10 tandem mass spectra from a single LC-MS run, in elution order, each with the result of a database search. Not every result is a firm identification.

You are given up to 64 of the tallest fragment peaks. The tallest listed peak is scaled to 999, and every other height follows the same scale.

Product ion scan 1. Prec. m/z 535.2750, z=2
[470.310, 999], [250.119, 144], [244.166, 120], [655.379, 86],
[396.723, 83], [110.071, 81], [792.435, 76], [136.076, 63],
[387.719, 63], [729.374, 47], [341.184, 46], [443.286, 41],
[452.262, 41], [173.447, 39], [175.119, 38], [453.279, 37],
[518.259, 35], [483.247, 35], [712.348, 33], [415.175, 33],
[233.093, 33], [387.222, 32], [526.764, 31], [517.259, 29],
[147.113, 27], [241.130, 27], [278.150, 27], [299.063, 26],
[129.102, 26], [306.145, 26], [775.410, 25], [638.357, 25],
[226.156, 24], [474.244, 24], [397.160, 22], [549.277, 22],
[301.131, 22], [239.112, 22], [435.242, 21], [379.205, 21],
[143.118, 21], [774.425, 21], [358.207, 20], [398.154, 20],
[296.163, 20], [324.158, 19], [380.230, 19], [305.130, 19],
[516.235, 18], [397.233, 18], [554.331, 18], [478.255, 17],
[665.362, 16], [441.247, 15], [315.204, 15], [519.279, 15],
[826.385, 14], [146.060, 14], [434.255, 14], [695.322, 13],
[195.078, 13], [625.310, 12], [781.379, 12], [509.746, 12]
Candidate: none found

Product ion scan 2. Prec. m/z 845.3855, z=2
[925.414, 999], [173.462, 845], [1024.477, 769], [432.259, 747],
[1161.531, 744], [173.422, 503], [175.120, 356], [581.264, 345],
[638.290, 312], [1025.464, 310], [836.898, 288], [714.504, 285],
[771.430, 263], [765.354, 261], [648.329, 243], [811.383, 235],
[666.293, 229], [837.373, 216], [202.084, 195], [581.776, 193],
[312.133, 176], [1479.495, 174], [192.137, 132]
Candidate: ASGAGGQHVNM(diox)TDSAVR
Reliability: low
Other possibilities: none found
Annotated peaks: y1 = 175.120; y4 = 432.259; y10++ = 581.264; y6 = 648.329; b8 = 666.293; b9 = 765.354; y8 = 925.414; y9 = 1024.477; y10 = 1161.531

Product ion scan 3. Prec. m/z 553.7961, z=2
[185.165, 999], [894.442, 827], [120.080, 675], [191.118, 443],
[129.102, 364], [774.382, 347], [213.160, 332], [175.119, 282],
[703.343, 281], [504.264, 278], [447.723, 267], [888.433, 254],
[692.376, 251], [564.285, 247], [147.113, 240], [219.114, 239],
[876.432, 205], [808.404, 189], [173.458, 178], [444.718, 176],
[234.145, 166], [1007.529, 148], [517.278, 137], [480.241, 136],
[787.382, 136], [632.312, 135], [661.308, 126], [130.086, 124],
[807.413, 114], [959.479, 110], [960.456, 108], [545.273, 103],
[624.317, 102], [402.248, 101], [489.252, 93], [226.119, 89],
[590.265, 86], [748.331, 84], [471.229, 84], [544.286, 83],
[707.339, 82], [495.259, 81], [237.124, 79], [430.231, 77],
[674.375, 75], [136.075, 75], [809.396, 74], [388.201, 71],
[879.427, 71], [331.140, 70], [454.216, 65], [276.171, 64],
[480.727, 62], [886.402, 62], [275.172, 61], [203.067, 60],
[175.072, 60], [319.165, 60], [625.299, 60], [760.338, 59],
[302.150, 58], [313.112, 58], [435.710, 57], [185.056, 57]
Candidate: VLSDKGW(ox)ASK
Reliability: medium
Other possibilities: none found
Annotated peaks: y1-H2O = 129.102; y1-NH3 = 130.086; y1 = 147.113; int(SD-CO) = 175.072; int(SD-H2O) = 185.056; a2 = 185.165; int(SD) = 203.067; b2 = 213.160; y2 = 234.145; int(GW(ox)A) = 331.140; int(KGW(ox)) = 388.201; y8++ = 447.723; y4-H2O = 489.252; y9-H2O++ = 495.259; y9++ = 504.264; parent-NH3++ = 545.273; y5 = 564.285; y6-H2O = 674.375; y6 = 692.376; y7 = 807.413; y8-H2O = 876.432; y8 = 894.442; y9 = 1007.529

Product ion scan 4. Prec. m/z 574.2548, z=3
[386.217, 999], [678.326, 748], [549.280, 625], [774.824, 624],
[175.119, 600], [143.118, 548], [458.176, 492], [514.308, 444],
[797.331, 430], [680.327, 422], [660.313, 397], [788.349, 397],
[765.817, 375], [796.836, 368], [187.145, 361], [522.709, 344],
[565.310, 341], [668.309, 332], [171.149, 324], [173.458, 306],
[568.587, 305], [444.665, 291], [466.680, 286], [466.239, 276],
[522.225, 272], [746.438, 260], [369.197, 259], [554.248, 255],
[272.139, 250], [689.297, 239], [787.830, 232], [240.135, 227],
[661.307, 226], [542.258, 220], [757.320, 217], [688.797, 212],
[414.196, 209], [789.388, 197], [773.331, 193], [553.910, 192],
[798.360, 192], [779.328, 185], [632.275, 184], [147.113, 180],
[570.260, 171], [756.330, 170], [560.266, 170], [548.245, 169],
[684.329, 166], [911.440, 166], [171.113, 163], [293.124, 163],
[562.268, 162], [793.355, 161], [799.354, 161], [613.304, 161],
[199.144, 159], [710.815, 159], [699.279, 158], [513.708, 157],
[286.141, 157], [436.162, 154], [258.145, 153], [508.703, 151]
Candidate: KGDIIFDTDEYPNR and a calcium ion in place of two protons (+37.947 Da), position not fixed by the fragments
Reliability: fairly high
Other possibilities: none found
Annotated peaks: y1 = 175.119; y2-NH3 = 272.139; int(GDI) = 286.141; y3 = 386.217; b9-NH3++ = 513.708; b9++ = 522.225; y4 = 549.280; parent-NH3+++ = 568.587; y5-H2O = 660.313; y5 = 678.326; y11++ = 710.815; y13-H2O++ = 787.830; y6 = 793.355; y13++ = 796.836; y13++ M+1 = 797.331

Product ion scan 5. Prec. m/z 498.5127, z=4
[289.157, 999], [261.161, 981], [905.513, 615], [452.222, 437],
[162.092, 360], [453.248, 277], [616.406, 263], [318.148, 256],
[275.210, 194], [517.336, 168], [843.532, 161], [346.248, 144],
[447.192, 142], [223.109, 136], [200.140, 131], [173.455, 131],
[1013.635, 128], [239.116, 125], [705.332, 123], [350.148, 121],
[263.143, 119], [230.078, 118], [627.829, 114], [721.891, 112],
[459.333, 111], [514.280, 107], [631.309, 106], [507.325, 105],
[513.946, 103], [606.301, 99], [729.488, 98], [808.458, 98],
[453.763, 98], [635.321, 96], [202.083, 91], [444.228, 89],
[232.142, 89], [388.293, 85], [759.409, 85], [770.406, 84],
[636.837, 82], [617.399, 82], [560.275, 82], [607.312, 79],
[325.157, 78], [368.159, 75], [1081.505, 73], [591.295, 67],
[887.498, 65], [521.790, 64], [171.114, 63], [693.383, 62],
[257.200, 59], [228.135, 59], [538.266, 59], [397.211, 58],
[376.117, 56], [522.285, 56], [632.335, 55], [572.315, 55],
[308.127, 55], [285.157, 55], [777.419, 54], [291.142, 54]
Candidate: (+26)-VYYPGLETHPGYEIAKK
Reliability: medium
Other possibilities: none found
Annotated peaks: int(GL) = 171.114; int(AK) = 200.140; int(TH) = 239.116; y2-H2O = 257.200; a2 = 261.161; y2 = 275.210; b2 = 289.157; int(YPG) = 318.148; y3 = 346.248; int(ETH-H2O) = 350.148; int(ETH) = 368.159; int(PGLE) = 397.211; int(PGYE) = 447.192; b3 = 452.222; y4 = 459.333; y14+++ = 513.946; y14+++ M+1 = 514.280; y9++ = 521.790; int(PGYEI) = 560.275; y10++ = 572.315; b5 = 606.301; y11-H2O++ = 627.829; int(PGYEIA) = 631.309; int(PGLETH) = 635.321; y11++ = 636.837; y12++ = 693.383; y13++ = 721.891; y7 = 808.458; y8-H2O = 887.498; y8 = 905.513

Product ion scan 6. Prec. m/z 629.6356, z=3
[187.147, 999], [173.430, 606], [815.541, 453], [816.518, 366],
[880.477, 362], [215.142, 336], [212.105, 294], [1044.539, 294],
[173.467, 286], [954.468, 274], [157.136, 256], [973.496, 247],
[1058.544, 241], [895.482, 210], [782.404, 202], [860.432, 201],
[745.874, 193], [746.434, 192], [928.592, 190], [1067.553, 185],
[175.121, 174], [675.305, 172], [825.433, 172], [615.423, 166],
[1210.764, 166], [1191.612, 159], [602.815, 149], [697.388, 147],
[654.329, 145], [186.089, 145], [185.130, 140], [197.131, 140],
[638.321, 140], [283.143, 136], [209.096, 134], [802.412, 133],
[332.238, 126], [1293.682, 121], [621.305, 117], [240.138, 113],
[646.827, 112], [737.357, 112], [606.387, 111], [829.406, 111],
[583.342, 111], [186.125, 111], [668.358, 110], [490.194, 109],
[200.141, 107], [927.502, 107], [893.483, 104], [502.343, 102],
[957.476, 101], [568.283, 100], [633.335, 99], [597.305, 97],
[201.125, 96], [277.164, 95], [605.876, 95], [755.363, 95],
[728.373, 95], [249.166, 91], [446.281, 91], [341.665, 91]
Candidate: TLYGC(cam)TFALM(diox)NHGLTR
Reliability: fairly high
Other possibilities: none found
Theoretical neutral mass: 1885.8815 Da
Precursor mass error: +1.8 ppm
Annotated peaks: y1 = 175.121; y3-H2O++ = 186.125; a2 = 187.147; b2-H2O = 197.131; b2 = 215.142; y4 = 446.281; y5 = 583.342; y11-NH3++ = 638.321; y11++ = 646.827; y6 = 697.388; y13++ = 755.363; y7 = 860.432; y8 = 973.496; y9 = 1044.539; y10 = 1191.612

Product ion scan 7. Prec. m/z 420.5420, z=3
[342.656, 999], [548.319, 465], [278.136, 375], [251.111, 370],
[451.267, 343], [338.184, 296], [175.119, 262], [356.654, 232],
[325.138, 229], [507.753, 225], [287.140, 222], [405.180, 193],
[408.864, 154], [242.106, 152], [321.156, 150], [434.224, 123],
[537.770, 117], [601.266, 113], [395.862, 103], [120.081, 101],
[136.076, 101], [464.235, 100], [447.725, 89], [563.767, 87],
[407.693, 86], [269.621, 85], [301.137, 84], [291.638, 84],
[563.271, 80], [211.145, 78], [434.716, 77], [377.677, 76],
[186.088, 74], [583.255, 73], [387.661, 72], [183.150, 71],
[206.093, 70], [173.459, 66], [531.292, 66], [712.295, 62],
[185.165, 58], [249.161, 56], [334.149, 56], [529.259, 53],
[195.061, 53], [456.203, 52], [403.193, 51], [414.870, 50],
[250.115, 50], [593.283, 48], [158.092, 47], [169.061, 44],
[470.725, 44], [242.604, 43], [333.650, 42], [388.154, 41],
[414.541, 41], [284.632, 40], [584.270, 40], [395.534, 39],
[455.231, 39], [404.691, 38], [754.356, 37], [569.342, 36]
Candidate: GQFIVEPLYR + a calcium ion in place of two protons (+37.947 Da) (site open)
Reliability: fairly high
Other possibilities: none found
Annotated peaks: imm(F) = 120.081; imm(Y) = 136.076; a2 = 158.092; b2-NH3 = 169.061; y1 = 175.119; b2 = 186.088; y2-NH3 = 321.156; y2 = 338.184; y6++ = 407.693; parent-H2O+++ = 414.541; parent-NH3+++ = 414.870; y3 = 451.267; y7-H2O++ = 455.231; y7++ = 464.235; y8-NH3++ = 529.259; y4-NH3 = 531.292; y8++ = 537.770; y4 = 548.319; y9-NH3++ = 593.283; b6 = 712.295

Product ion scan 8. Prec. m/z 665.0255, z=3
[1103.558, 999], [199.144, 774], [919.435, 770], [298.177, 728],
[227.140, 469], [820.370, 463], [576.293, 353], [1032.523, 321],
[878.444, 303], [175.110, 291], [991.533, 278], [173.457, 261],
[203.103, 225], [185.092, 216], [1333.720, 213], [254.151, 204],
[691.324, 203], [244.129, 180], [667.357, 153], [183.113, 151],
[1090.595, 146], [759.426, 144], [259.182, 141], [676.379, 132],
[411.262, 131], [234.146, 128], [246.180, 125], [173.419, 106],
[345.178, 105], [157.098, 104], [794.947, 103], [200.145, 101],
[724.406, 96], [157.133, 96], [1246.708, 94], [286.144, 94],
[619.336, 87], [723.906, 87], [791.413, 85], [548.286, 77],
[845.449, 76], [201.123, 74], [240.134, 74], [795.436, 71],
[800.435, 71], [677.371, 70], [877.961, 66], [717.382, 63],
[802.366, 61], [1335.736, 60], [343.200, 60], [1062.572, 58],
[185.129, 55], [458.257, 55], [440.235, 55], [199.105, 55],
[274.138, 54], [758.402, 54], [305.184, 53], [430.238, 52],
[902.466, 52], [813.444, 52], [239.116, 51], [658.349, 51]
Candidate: TTTTAAISK(fo)VLSDKGWASK
Reliability: fairly high
Other possibilities: none found
Theoretical neutral mass: 1992.0528 Da
Precursor mass error: +1.0 ppm
Annotated peaks: a2 = 175.110; b2-H2O = 185.092; b2 = 203.103; y2 = 234.146; int(TAA) = 244.129; b3-H2O = 286.144; y3 = 305.184; int(SK(fo)V) = 343.200; int(TTAA) = 345.178; y5 = 548.286; y12-H2O++ = 658.349; y12++ = 667.357; y6 = 676.379; y13++ = 723.906; y13++ M+1 = 724.406; y14++ = 759.426; y7 = 791.413; y15++ = 794.947; y8 = 878.444; y9 = 991.533; y10 = 1090.595; y11 = 1246.708; y12 = 1333.720

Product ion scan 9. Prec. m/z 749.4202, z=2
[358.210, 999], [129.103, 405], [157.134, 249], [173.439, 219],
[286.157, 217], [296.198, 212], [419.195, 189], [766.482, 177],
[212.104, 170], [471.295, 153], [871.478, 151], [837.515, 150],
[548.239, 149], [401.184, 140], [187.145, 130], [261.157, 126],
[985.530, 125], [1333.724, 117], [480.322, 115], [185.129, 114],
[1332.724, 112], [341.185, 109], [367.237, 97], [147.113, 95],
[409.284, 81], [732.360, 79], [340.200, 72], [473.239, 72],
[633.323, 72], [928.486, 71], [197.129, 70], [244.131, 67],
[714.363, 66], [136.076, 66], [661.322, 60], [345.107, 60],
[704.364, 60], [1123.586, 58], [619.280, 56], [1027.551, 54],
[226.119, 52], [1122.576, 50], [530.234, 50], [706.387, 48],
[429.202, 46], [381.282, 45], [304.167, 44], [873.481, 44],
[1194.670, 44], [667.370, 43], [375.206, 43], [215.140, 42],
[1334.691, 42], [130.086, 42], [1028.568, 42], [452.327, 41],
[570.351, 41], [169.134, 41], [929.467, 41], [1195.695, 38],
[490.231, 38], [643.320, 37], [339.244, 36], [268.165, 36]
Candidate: (fo)-FKDEIAPVVIPNK
Reliability: fairly high
Other possibilities: none found
Theoretical neutral mass: 1496.8239 Da
Precursor mass error: +1.3 ppm
Annotated peaks: y1-H2O = 129.103; y1-NH3 = 130.086; y1 = 147.113; int(IA-CO) = 157.134; int(PV-CO) = 169.134; int(IA) = 185.129; int(PV) = 197.129; int(PN) = 212.104; y2-NH3 = 244.131; y2 = 261.157; int(APV) = 268.165; b2-H2O = 286.157; int(PVV) = 296.198; b2 = 304.167; y3-H2O = 340.200; y3-NH3 = 341.185; y3 = 358.210; int(APVV) = 367.237; b3-H2O = 401.184; int(PVVI) = 409.284; b3 = 419.195; int(DEIA) = 429.202; y4 = 471.295; b4-H2O = 530.234; b4 = 548.239; a5 = 633.323; b5-H2O = 643.320; b5 = 661.322; b12-H2O++ = 667.370; a6 = 704.364; b6 = 732.360; y7 = 766.482; y8 = 837.515; b8 = 928.486; b9 = 1027.551; y11 = 1194.670; b12-H2O = 1333.724; b12-NH3 = 1334.691

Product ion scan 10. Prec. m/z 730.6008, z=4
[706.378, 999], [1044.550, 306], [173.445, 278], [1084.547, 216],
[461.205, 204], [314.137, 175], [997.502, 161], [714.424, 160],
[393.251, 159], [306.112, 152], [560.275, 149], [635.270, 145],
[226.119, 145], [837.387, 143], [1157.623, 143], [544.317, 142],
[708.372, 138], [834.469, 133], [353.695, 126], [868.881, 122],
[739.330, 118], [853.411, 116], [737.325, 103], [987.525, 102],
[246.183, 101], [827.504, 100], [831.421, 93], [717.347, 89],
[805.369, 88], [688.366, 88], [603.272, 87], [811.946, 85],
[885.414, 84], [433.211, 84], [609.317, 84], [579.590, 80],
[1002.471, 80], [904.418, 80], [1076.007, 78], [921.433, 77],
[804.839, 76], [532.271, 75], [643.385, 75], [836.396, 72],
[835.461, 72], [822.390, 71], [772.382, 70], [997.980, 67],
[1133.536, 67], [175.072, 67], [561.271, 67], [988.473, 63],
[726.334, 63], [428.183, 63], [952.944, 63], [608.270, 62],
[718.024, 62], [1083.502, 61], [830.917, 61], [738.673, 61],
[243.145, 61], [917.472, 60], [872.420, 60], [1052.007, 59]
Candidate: DSNKYEVYM(ox)LPTLQVSYKPTDFVK, carrying a calcium ion in place of two protons (+37.947 Da) at an undetermined site
Reliability: low
Other possibilities: none found
Annotated peaks: a2 = 175.072; y2 = 246.183; int(PTD) = 314.137; y6++ = 353.695; y3 = 393.251; b4-NH3 = 428.183; int(PTDF) = 461.205; int(PTDFV) = 560.275; b5 = 608.270; y5 = 609.317; y6-H2O = 688.366; y6 = 706.378; parent-NH3++++ = 726.334; b18+++ = 738.673; b13++ = 804.839; y14++ = 811.946; y7 = 834.469; b14++ = 868.881; y9 = 1084.547

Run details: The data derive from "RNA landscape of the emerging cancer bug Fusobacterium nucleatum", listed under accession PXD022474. Sample: Fusobacterium nucleatum subsp. nucleatum ATCC 23726. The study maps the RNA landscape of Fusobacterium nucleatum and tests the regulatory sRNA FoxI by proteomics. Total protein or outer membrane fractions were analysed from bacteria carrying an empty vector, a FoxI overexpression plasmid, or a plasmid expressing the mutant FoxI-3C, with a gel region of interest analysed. The sample was digested using trypsin. Acquisition details: instrument Orbitrap Fusion, fragmentation HCD.